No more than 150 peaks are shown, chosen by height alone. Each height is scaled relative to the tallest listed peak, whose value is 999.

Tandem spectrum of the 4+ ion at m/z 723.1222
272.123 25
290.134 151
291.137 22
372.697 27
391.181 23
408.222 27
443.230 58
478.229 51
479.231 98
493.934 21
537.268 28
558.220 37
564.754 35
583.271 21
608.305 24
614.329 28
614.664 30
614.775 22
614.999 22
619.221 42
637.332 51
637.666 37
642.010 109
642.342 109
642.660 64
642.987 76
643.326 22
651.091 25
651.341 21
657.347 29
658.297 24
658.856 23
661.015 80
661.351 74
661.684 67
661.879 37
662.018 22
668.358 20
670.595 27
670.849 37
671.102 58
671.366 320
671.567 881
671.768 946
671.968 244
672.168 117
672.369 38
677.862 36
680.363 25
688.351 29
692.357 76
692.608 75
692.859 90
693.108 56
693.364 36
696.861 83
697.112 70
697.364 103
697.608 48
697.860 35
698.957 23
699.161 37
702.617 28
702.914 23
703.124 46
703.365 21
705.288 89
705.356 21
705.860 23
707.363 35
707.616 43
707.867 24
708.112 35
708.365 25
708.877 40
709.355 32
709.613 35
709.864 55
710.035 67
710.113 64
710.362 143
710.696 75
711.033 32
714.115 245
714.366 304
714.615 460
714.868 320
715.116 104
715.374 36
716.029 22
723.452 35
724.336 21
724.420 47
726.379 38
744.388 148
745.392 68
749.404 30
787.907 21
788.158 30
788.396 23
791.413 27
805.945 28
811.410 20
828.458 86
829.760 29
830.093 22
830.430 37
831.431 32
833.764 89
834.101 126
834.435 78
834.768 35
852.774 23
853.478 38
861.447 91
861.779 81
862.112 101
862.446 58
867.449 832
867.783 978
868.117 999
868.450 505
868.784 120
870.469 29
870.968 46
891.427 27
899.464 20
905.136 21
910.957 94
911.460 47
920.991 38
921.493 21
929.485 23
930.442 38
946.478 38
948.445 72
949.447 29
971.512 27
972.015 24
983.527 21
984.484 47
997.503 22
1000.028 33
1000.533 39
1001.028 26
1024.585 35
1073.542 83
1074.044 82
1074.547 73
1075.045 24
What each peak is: 290.134 [y3] | 391.181 [y4] | 744.388 [y7] | 372.697 [y7++] | 891.427 [y8] | 948.445 [y9] | 697.364 [y20+++] | 692.859 [b14++] | 749.404 [b15++] | 805.945 [b16++] | 870.469 [b17++] | 920.991 [b18++] | 614.329 [b18+++] | 971.512 [b19++] | 1000.028 [b20++] | 1073.542 [b21++] | 716.029 [b21+++] | 833.764 [b24+++] | 867.449 [b25+++] | 272.123 [y3-H2O] | 726.379 [y7-H2O] | 930.442 [y9-H2O] | 291.137 [y3 isotope] | 614.664 [b18+++ isotope] | 614.999 [b18+++ 2nd isotope] | 693.364 [b14++ isotope] | 745.392 [y7 isotope] | 834.101 [b24+++ isotope] | 834.435 [b24+++ 2nd isotope] | 834.768 [b24+++ 3rd isotope] | 867.783 [b25+++ isotope] | 868.117 [b25+++ 2nd isotope] | 868.450 [b25+++ 3rd isotope] | 870.968 [b17++ isotope] | 921.493 [b18++ isotope] | 949.447 [y9 isotope] | 972.015 [b19++ isotope] | 1000.533 [b20++ isotope] | 1001.028 [b20++ 2nd isotope] | 1074.044 [b21++ isotope] | 1074.547 [b21++ 2nd isotope] | 1075.045 [b21++ 3rd isotope]
Sequence: RSTPVSDGKQGVATLLETTGM[+15.9949]PKQTPSS [90%]
Modifications: oxidation on M21
Formula: C120H205N35O45S
Theoretical neutral mass: 2888.4550 Da
Precursor mass error: +1.6 ppm
Bonds covered: 11 of 27
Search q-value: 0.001
Protein: Uncharacterized protein (CHLRE_10g420700v5, A8ICT4)
Protein positions: 48-75
Stretches of unproven order: R1-G8, K9-T14, P22-Q24, P26-S28

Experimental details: Source organism: Chlamydomonas reinhardtii. Co-fractionation and crosslinking mass spectrometry to discover conserved protein complexes in Chlamydomonas reinhardtii. A native cell extract was separated by size exclusion chromatography. Each fraction was crosslinked with DSSO and digested with trypsin or chymotrypsin, and each digest was run twice. Sample conditions: run type: fraction series; strain: UTEX 90; material: whole-cell native extract; treatment: DSSO crosslinking (0.5 mM, 1 hour); extract: size exclusion chromatography fraction of native extract; fraction: SEC fraction 19. The proteins had been digested by chymotrypsin. Fragmentation by CID; spectra measured on Orbitrap Fusion Lumos.